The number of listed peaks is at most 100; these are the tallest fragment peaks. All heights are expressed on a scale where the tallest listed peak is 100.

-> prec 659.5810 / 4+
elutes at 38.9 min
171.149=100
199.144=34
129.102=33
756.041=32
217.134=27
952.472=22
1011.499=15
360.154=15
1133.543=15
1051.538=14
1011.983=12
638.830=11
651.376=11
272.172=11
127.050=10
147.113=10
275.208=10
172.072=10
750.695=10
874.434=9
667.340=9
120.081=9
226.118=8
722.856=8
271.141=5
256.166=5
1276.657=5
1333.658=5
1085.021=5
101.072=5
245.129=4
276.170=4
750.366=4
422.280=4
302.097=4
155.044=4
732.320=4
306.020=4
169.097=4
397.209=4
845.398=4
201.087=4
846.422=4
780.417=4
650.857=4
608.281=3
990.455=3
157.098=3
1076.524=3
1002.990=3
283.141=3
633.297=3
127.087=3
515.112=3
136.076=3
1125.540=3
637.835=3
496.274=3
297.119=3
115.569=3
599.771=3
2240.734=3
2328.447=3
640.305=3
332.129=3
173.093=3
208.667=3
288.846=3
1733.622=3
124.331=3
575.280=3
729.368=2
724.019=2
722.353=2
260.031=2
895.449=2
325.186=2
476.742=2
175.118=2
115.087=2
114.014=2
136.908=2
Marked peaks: {"101.072": "imm(Q)", "120.081": "imm(F)", "129.102": "y(1)-18", "147.113": "y(1)", "157.098": "internal-VG", "171.149": "a(2)", "172.072": "internal-GN", "199.144": "b(2)", "217.134": "internal-PF-28", "226.118": "internal-PQ", "245.129": "internal-PF", "256.166": "b(3)", "271.141": "internal-VGN", "275.208": "y(2)", "276.170": "internal-FK", "283.141": "internal-QGP", "302.097": "internal-D[Carbamidomethyl]E", "325.186": "internal-PQV", "360.154": "internal-PFD", "422.280": "y(3)", "476.742": "y(7)^2", "575.280": "internal-PFDSK", "638.830": "y(10)^2", "651.376": "y(5)", "667.340": "y(11)^2", "722.353": "y(12)-18^2", "722.856": "y(12)-17^2", "729.368": "b(7)", "756.041": "y(19)^3", "780.417": "y(6)", "846.422": "y(14)^2", "952.472": "y(7)", "1002.990": "y(17)-17^2", "1011.499": "y(17)^2", "1051.538": "y(8)", "1076.524": "y(18)-17^2", "1085.021": "y(18)^2", "1133.543": "y(19)^2", "1276.657": "y(10)", "1333.658": "y(11)"}
ID: VVGNPFDSKTEQGPQVD[Carbamidomethyl]ETQFKK
Probability correct: 80%
Other contenders: VVGNPFDSKTEQGPQVDE[Carbamidomethyl]TQFKK, 10%
Same sequence; the site is what is uncertain.
Source protein: Aldehyde dehydrogenase, mitochondrial (ALDH2, P05091)
Position in protein: 347-369
Species: Homo sapiens

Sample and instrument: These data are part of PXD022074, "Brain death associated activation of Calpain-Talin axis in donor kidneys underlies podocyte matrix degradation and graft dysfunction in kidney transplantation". Sample origin: Homo sapiens. Conditions of this sample: run type: fraction series; material: kidney cortex biopsy, pooled; fraction: gel slice 13. The sample was digested using trypsin. Source instrument: Q Exactive HF.